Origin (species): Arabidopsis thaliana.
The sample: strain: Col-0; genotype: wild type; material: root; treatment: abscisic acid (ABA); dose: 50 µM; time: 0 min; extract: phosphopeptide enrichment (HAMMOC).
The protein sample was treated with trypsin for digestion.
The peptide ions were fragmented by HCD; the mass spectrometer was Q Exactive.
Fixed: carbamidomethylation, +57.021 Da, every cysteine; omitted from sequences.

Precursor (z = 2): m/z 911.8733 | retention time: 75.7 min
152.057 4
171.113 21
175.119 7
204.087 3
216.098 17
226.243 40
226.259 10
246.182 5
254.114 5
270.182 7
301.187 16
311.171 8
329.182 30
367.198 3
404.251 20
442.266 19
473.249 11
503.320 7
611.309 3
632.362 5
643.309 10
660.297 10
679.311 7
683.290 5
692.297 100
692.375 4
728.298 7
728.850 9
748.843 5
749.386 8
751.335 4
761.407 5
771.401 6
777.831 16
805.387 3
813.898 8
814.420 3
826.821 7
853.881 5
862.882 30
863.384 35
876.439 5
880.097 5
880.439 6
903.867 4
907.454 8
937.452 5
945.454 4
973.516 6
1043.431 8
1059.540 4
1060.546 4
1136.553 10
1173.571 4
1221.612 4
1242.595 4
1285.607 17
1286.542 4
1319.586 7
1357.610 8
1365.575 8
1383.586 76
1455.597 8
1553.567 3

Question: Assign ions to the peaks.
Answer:
246.18,y2 +VK
404.25,y4 +GT
503.32,y5 +V
632.36,y6 +E
761.41,y7 +E
876.44,y8 +D
1043.43,y9 +S[+79.9663]
1553.57,y13
826.82,y14 2+ +V
171.11,b2 +AV
270.18,b3 +V
945.45,y9-H3PO4
1173.57,y11-H3PO4
1455.60,y13-H3PO4
728.30,y13-H3PO4 2+
777.83,y14-H3PO4 2+
367.20,b4-H2O
862.88,prec-H3PO4 2+
863.38,prec-H3PO4 2+ isotope

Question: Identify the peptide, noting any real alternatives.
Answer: AVVDS[+79.9663]DLS[+79.9663]DEEVGTVK
Chance of being right: 0.99

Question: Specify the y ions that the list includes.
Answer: y2, y4, y5, y6, y7, y8, y9, y13 and y14.

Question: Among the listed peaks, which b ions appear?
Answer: b2 and b3.

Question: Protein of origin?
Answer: Btz domain-containing protein (C24_LOCUS1577, A0A5S9UHV7), residues 45 to 60 (shared; other genes: 6).

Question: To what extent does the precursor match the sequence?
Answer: Compared with the calculated m/z (911.8734), the error amounts to -0.1 ppm.